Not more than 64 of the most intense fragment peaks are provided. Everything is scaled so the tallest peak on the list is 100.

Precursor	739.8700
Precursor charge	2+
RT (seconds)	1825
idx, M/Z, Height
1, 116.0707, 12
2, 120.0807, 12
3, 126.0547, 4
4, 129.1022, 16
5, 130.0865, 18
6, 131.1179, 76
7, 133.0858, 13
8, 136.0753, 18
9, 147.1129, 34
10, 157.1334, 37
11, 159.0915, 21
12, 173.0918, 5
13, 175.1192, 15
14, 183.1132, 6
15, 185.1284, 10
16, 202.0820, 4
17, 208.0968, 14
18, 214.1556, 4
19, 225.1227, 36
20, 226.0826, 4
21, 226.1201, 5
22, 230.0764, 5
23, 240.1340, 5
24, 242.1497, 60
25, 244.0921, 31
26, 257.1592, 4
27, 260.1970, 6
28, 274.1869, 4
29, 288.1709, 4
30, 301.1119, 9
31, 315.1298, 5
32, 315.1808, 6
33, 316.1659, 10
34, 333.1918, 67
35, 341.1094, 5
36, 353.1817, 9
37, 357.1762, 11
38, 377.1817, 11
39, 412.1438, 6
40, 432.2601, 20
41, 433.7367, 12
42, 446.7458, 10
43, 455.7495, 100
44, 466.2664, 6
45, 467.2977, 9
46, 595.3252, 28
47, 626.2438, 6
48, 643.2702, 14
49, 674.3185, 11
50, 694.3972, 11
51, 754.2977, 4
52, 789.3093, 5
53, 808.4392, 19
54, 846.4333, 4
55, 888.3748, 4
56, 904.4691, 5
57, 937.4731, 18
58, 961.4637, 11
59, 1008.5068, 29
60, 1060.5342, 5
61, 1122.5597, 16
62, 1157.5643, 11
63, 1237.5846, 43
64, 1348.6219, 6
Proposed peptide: LQDNAENVYVWK
Confidence in the match: 99%
Mods: none
Monoisotopic mass: 1477.7201 Da
Error: +3.6 ppm
Intensity explained: 55%
Source protein: Platelet glycoprotein Ib alpha chain (GP1BA, P07359)
Residues: 236-247
Observed mass: 1477.725 Da
Residues whose order the peaks leave open: L1-Q2
Interpreted peaks: 129.10 -> y1-H2O+; 130.09 -> y1-NH3+; 136.08 -> imm Y; 147.11 -> y1+; 159.09 -> imm W; 202.08 -> internal DN-CO; 214.16 -> a2+; 225.12 -> b2-NH3+; 230.08 -> internal DN; 242.15 -> b2+; 244.09 -> internal QD; 301.11 -> internal DNA; 315.13 -> internal NAE; 315.18 -> y2-H2O+; 316.17 -> y2-NH3+; 333.19 -> y2+; 357.18 -> b3+; 377.18 -> internal NVY; 432.26 -> y3+; 595.33 -> y4+; 674.32 -> y11-H2O++; 694.40 -> y5+; 808.44 -> y6+; 937.47 -> y7+; 1008.51 -> y8+; 1122.56 -> y9+; 1237.58 -> y10+; 1348.62 -> y11-NH3+

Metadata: Sample species: Homo sapiens. Recorded for this sample: material: urine; clinical group: healthy; extract: protein fraction (ultrafiltration retentate, digested); fraction: fraction 3-5; method: LC-MS/MS, Q Exactive. The data were collected using HCD fragmentation.